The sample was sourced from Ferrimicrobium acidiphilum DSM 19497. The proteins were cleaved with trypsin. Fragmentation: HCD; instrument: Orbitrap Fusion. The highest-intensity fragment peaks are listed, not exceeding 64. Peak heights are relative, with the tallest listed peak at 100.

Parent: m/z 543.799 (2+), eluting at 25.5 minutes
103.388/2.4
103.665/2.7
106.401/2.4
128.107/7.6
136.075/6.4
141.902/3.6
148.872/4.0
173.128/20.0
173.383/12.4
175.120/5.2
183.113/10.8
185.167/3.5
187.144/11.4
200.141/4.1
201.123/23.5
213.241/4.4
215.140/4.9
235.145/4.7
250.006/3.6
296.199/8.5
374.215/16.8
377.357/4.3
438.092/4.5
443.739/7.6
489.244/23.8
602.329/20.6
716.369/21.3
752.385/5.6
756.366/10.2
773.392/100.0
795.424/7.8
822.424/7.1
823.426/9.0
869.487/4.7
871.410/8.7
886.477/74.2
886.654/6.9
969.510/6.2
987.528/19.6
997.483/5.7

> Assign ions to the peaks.
173.128: a2
175.120: y1
183.113: b2-H2O
187.144: internal TL-CO
201.123: b2
215.140: internal TL
296.199: b3-H2O
374.215: y3
443.739: y8++
489.244: y4
602.329: y5
716.369: y6
756.366: y7-NH3
773.392: y7
886.477: y8
969.510: y9-H2O
987.528: y9

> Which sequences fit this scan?
1. VTLGNLDAQR 99%

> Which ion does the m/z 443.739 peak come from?
m/z: 443.739 | Ion: y8++ | Description: the last 8 residues (LGNLDAQR), charge 2+

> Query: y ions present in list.
y1, y3, y4, y5, y6, y7, y8 and y9.

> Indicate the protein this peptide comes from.
GDP-mannose 4,6-dehydratase (gmd, A0A0D8FTD5), residues 208 to 217.

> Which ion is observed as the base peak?
At m/z 773.392: y7, corresponding to the last 7 residues (GNLDAQR), charge 1+.